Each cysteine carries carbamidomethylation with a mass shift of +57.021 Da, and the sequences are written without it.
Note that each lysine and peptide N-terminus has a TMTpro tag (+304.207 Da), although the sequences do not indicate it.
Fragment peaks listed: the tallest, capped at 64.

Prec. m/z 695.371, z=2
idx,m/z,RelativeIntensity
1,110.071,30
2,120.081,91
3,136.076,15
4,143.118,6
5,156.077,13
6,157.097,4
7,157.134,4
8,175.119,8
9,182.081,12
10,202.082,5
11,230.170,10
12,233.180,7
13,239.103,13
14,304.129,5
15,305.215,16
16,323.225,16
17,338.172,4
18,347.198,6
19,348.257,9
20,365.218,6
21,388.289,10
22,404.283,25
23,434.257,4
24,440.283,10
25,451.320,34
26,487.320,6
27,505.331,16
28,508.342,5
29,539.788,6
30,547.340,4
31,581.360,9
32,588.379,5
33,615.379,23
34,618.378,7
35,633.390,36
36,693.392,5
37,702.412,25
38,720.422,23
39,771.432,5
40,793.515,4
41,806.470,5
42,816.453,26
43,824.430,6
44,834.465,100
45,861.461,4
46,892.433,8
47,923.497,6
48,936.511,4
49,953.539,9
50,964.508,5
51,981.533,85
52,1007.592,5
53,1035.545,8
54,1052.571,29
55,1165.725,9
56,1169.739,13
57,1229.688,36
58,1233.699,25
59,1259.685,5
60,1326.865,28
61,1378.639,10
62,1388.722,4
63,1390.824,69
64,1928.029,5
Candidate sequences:
1) VTQSNFAVGY | secure
Modified residues: only the fixed ones | Calculated mass: 1388.7261 Da | Bond coverage: 9 of 9 | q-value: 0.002 | Protein match: Non-selective voltage-gated ion channel VDAC1 (Vdac1, Q9Z2L0) | Taxon: Rattus norvegicus | Peptide ends: one end was not made by the enzyme
Matched peaks:
  120.081 imm. F
  136.076 imm. Y
  157.097 int. VG
  182.081 y1
  202.082 int. SN
  239.103 y2
  305.215 whole tag
  338.172 y3
  404.283 b1
  487.320 b2-H2O
  505.331 b2
  615.379 b3-H2O
  633.390 b3
  702.412 b4-H2O
  720.422 b4
  806.470 a5
  816.453 b5-H2O
  834.465 b5
  953.539 a6
  964.508 b6-NH3
  981.533 b6
  1035.545 b7-NH3
  1052.571 b7

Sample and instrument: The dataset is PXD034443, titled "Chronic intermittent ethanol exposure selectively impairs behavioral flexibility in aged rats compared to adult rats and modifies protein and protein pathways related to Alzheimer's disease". The sample derives from Rattus norvegicus. Recorded for this sample: material: hippocampus; time: aged (70 weeks old at start); tmt mix: ethanol gavage and water gavage rats; fraction: 3. Enzymatic digestion was performed using trypsin. Note that the instrument was Q Exactive HF.